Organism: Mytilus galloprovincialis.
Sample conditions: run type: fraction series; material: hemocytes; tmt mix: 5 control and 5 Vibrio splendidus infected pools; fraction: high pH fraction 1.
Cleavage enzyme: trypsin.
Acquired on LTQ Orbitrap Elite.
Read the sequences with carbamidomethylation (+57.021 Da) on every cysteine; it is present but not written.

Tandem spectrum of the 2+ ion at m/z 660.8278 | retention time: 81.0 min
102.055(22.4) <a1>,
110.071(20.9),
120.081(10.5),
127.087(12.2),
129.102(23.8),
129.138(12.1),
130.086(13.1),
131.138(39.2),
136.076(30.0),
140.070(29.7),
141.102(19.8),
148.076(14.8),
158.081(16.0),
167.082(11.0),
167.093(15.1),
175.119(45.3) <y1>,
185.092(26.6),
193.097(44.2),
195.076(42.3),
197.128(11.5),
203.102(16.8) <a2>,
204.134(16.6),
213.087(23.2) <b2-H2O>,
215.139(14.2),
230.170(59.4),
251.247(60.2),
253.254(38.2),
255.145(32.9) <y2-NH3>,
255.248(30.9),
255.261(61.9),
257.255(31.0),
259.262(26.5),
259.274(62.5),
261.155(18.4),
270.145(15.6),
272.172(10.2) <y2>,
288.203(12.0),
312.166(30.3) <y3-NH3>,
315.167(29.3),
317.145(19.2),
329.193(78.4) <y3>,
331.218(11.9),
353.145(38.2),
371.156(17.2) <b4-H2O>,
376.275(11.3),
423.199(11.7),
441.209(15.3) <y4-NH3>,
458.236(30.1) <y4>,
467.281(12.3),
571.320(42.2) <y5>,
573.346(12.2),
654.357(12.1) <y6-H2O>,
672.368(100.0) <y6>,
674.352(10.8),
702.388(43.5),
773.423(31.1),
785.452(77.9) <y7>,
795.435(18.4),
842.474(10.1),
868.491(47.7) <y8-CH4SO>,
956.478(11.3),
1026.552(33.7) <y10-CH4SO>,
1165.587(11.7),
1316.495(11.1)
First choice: ETGTM(ox)LTIEGPR
Certainty: 99%
Mods: oxidation on M5
Chemical formula: C54H93N15O21S
Intensity explained: 36%
Source protein: S-methyl-5'-thioadenosine phosphorylase (MGAL_10B008149, A0A8B6EJH7)
Protein's organism: Mytilus galloprovincialis
Order taken from the database: E1-M5